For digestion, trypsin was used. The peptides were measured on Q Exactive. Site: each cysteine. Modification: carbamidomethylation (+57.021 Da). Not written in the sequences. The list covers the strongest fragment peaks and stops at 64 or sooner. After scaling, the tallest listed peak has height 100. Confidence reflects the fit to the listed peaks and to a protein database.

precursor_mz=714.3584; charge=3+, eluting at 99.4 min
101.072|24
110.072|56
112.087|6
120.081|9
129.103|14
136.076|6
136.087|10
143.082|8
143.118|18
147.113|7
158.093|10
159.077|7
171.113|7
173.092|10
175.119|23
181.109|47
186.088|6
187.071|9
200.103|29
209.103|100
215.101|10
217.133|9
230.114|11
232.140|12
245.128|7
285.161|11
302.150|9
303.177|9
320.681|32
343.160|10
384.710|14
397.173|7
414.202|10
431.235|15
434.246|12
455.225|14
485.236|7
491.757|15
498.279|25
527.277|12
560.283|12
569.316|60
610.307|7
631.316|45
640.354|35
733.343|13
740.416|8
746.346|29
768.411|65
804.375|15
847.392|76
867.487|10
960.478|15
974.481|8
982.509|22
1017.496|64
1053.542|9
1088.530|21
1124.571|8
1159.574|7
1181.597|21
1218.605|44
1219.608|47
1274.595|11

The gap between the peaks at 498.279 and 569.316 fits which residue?
Difference 71.037, in line with alanine (A) (residue mass 71.037).

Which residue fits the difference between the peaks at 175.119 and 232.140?
Here the gap is 57.021, a match for glycine (G) with its residue mass of 57.021.

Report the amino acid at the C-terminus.
That is arginine (R).

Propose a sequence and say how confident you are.
#1 RAQAAAAQVDAAGITDAEQAGR (99%)

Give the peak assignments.
175.119 -> y1 +R; 232.140 -> y2 +G; 303.177 -> y3 +A; 431.235 -> y4 +Q; 560.283 -> y5 +E; 631.316 -> y6 +A; 746.346 -> y7 +D; 847.392 -> y8 +T; 960.478 -> y9 +I; 1017.496 -> y10 +G; 1088.530 -> y11 +A; 1159.574 -> y12 +A; 1274.595 -> y13 +D; 498.279 -> b5; 569.316 -> b6 +A; 285.161 -> b6 2+; 640.354 -> b7 +A; 320.681 -> b7 2+; 768.411 -> b8 +Q; 384.710 -> b8 2+; 867.487 -> b9 +V; 434.246 -> b9 2+; 982.509 -> b10 +D; 491.757 -> b10 2+; 1053.542 -> b11 +A; 527.277 -> b11 2+; 1124.571 -> b12 +A; 1181.597 -> b13 +G; 158.093 -> y1-NH3; 740.416 -> a8; 143.082 -> internal AA; 143.118 -> internal GI-CO; 159.077 -> internal DA-CO; 171.113 -> internal GI; 187.071 -> internal DA; 200.103 -> internal AQ; 215.101 -> internal VD; 343.160 -> internal QVD; 414.202 -> internal AQVD; 101.072 -> imm(Q); 112.087 -> imm(R-NH3)
Likely interfering peptide: HAPFGLAGGGAGAMGR (2+, m/z 713.85): 209.103 -> b2; 733.343 -> y9; 804.375 -> y10; 974.481 -> y12; 1218.605 -> y14